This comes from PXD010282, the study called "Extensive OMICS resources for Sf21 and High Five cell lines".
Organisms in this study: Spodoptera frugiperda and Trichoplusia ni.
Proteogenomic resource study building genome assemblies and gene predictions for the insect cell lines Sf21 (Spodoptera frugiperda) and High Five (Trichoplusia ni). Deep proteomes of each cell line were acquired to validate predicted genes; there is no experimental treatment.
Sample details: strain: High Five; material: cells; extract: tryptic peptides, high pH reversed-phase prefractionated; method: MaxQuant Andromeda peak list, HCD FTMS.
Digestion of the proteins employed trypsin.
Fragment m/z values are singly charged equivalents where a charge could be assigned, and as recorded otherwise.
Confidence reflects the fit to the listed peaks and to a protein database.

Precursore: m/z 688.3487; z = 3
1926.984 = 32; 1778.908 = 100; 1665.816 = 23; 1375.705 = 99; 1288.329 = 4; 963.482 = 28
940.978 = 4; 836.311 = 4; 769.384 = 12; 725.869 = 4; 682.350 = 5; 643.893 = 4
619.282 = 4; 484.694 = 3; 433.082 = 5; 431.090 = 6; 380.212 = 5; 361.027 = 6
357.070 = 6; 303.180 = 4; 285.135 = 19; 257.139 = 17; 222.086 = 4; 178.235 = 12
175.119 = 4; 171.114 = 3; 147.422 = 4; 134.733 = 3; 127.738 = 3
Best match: HFLQSSSESSLRPGEFVR, probability 90%
Mods: none
Formula: C90H139N27O29
Matched intensity: 51%
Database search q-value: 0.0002
Neutral mass: 2062.024 Da
Peak identities:
ion	m/z
y16	1778.91
y17++	963.48
y15	1665.82
b2	285.14
a2	257.14
y14++	769.38
y12++	682.35
b3-H2O	380.21
y13++	725.87
y1	175.12